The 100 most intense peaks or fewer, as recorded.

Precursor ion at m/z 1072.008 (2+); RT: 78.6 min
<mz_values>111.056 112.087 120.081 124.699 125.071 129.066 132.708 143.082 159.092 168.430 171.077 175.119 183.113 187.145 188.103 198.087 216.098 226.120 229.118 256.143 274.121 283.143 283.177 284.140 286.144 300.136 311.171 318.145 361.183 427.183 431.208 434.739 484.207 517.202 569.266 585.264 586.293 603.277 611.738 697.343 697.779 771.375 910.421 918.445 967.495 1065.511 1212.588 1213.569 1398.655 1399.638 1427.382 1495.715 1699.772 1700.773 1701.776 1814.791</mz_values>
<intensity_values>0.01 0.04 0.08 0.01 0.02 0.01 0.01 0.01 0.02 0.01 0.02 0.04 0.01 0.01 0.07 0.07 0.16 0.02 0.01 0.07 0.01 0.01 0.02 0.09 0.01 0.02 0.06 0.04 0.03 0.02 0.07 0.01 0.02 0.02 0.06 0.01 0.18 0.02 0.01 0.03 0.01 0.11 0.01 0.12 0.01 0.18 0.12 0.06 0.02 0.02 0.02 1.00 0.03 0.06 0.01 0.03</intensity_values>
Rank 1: NTIDGFPWFFFGQPQGER
Confidence: secure
Runners-up: none close
Calculated monoisotopic mass: 2141.9959 Da
Intensity explained: 81%
Backbone bonds with an ion: 10 of 17
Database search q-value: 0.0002
Protein: Trypsin domain/PDZ (TPE_2201, S5ZWC2)
Protein positions: 88-105
Precursor neutral mass: 2142.001 Da
Residues whose order the peaks leave open: N1-T2, I3-F6, G12-Q13, P14-Q15, G16-E17
Labelled peaks:
ion	m/z
y12	1495.715
y5	586.293
y9	1065.511
b2	216.098
y10	1212.588
y8	918.445
y7	771.375
int. PW	284.140
Imm-F	120.081
a2	188.103
int. FPW	431.208
int. PW-28	256.143
b2-18	198.087
y5-17	569.266
b3-18	311.171
Imm-R-17	112.087
y1	175.119
y3	361.183
Imm-W	159.092
y11	1398.655
b4-17	427.183
b5-17	484.207
int. QP	226.120
int. ID	229.118

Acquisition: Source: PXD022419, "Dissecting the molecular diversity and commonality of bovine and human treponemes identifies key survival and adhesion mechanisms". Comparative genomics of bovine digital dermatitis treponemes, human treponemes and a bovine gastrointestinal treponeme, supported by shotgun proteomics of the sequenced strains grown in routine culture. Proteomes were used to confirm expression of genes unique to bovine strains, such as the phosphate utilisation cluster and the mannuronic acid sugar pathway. Sample conditions: organism: Treponema pedis; material: cell pellet. The protease used was trypsin. Instrument | Q Exactive.